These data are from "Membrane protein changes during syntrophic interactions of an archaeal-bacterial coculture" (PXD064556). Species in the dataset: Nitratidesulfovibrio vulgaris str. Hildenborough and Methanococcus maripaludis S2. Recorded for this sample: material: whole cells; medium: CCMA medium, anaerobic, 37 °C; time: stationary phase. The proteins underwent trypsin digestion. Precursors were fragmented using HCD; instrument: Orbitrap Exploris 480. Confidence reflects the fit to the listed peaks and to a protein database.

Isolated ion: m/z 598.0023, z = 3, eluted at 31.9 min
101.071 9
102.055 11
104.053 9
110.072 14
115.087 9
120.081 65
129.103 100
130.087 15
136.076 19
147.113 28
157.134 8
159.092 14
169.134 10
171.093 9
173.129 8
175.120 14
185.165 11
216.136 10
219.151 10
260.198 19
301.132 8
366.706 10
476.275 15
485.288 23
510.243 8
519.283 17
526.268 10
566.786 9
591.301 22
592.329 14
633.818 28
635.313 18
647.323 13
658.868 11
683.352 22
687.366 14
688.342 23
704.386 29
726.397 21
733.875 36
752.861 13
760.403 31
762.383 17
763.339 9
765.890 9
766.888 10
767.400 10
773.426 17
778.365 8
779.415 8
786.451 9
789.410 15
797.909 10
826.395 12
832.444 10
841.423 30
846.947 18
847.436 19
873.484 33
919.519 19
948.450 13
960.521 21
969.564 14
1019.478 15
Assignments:
147.113  y1 +K
260.198  y2 +L
476.275  y4 +SE
591.301  y5 +D
704.386  y6 +I
919.519  y8 +SK
773.426  y13²⁺
647.323  b5
760.403  b6 +I
873.484  b7 +L
960.521  b8 +S
658.868  b11²⁺ +KID
129.103  y1-H2O
130.087  y1-NH3
687.366  y6-NH3
219.151  a2
592.329  p-NH3³⁺
102.055  imm. E
120.081  imm. F
Candidates:
- VFDREILSKIDSELK	0.99
PTMs: none
Precursor error: +4.0 ppm
Intensity explained: 44%
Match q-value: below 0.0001
Protein: Bifunctional short chain isoprenyl diphosphate synthase (idsA, Q6M172)
Protein positions: 2-16